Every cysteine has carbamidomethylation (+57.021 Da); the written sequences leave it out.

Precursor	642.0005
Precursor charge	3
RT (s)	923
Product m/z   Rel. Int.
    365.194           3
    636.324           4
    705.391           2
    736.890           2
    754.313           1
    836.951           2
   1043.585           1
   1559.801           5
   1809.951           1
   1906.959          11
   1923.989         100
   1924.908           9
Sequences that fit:
1. NHISN(deam)GEKPLQATIAAMK (very likely, 85%)
Chemical formula: C82H138N24O27S; Error: -4.5 ppm; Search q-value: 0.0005; From protein: Transporter, hydrophobe/amphiphile efflux-1 (HAE1) family (Amuc_0220, B2UMB4); Protein positions: 416-433; Protein's organism: Akkermansia muciniphila; Neutral mass: 1922.980 Da; Order not fixed by the main ion series: N5-K8, P9-Q11, A12-K18
What each peak is: p at 1923.99, y15 at 1559.80, p-17^3 at 636.32, b3 at 365.19, y14^2 at 736.89, y16^2 at 836.95, y7 at 705.39, y17 at 1809.95, y10 at 1043.59

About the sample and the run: Species of origin: Akkermansia muciniphila ATCC BAA-835. Experimental condition: strain: ATCC BAA-835; treatment: monoculture; medium: BHI base medium; material: cell pellet; time: 24 h. Peptides were produced with trypsin as the protease. Instrument | timsTOF Pro.